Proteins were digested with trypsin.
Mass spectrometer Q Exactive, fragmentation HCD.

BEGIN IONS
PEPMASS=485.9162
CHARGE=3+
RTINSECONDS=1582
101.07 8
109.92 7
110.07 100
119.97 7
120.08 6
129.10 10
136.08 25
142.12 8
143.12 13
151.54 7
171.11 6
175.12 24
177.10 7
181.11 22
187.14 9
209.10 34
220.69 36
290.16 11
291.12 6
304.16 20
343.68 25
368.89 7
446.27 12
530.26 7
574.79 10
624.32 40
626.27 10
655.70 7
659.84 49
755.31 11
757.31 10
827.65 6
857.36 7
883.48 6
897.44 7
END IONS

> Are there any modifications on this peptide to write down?
No reportable modification.

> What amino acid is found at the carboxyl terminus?
R, arginine.

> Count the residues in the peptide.
12 amino acid residues.

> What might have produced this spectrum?
HAVAYLDRPEER
Certainty: very strong

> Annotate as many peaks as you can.
* 110.07 = Imm-H
* 136.08 = Imm-Y
* 143.12 = internal-AV-CO
* 171.11 = internal-AV
* 175.12 = y1
* 181.11 = a2
* 209.10 = b2
* 290.16 = b3-H2O
* 304.16 = y2
* 343.68 = y5²⁺
* 530.26 = y4
* 574.79 = y9²⁺
* 624.32 = y10²⁺
* 659.84 = y11²⁺
* 897.44 = y7-NH3

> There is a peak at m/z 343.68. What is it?
m/z 343.68 is identified as y5²⁺, representing the last 5 residues (RPEER), charge 2+.

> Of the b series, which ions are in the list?
b2.

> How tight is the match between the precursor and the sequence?
A theoretical m/z of 485.9162 puts the error at +0.1 ppm.

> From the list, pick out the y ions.
y1, y2, y4, y5, y9, y10 and y11.